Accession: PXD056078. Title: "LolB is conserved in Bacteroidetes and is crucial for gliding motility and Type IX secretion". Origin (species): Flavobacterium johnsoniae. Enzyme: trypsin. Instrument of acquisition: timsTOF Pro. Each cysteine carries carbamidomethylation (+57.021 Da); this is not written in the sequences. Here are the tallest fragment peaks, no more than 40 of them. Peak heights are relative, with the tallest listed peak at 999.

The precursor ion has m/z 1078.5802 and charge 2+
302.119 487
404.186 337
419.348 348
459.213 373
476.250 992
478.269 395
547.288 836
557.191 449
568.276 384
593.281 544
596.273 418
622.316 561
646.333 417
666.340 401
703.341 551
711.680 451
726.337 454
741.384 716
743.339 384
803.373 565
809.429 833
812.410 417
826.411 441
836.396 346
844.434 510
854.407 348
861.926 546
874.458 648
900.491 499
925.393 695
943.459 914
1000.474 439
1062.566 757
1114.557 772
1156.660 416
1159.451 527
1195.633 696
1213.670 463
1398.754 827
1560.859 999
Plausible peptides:
- MTSLYYLAGINGLLVAGTGNK: 90%
Calculated monoisotopic mass: 2155.1347 Da
Precursor error: +5.2 ppm
Intensity explained: 32%
Bonds covered: 5 of 20
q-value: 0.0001
Organism: Flavobacterium johnsoniae
Precursor neutral mass: 2155.146 Da
Residues the ladder does not order: M1-Y5, Y6-A8, I10-V15, G17-K21
Interpreted peaks:
1560.859 y16
476.250 y5
943.459 b8
547.288 y6
302.119 b3-H2O
1213.670 y13
1000.474 b9
596.273 b5
1156.660 y12
568.276 a5
459.213 y5-NH3
854.407 b7-H2O